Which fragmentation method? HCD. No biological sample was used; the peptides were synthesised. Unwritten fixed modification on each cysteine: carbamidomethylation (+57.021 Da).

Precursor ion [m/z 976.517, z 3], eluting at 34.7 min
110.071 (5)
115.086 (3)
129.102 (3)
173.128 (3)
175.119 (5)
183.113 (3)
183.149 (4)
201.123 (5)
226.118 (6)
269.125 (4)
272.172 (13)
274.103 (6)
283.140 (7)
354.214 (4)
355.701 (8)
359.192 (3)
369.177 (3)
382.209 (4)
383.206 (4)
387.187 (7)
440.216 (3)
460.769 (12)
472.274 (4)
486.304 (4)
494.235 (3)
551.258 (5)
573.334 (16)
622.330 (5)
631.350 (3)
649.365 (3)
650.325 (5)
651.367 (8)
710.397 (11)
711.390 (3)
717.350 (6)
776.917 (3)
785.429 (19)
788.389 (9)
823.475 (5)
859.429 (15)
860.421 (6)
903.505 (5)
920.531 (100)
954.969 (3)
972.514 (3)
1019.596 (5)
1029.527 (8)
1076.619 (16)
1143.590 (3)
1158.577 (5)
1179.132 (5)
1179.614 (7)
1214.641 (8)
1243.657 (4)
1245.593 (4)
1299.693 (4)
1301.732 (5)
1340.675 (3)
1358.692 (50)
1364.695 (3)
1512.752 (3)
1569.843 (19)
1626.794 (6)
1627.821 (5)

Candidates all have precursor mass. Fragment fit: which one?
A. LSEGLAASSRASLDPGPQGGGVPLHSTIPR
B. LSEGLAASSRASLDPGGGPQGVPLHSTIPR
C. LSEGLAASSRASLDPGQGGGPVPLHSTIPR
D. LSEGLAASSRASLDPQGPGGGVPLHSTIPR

Selected: B, LSEGLAASSRASLDPGGGPQGVPLHSTIPR. Matched b and y ions per candidate: 25 for A, 28 for B, 24 for C and 24 for D.

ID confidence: 99%
Matched peaks:
110.07: imm. H
173.13: a_2
175.12: y_1
183.11: b_2-H2O
201.12: b_2
226.12: PQ internal
269.13: PGGG internal
272.17: y_2
274.10: SEG internal
283.14: GPQ internal
355.70: y_6^2+
359.19: a_4
369.18: b_4-H2O
382.21: PQGV internal
387.19: b_4
460.77: y_8^2+
486.30: y_4
494.24: PGGGPQ internal
573.33: y_5
622.33: b_13^2+
649.37: PLHSTI internal
651.37: y_12^2+
710.40: y_6
776.92: y_16-NH3^2+
785.43: y_16^2+
823.48: y_7
903.51: y_8-NH3
920.53: y_8
954.97: b_21^2+
972.51: b_10
1019.60: y_9
1076.62: y_10
1143.59: y_23^2+
1179.13: y_24^2+
1214.64: y_25^2+
1243.66: b_13
1299.69: y_27^2+
1301.73: y_12
1340.68: b_14-H2O
1358.69: b_14
1512.75: b_16
1569.84: y_16
1626.79: b_18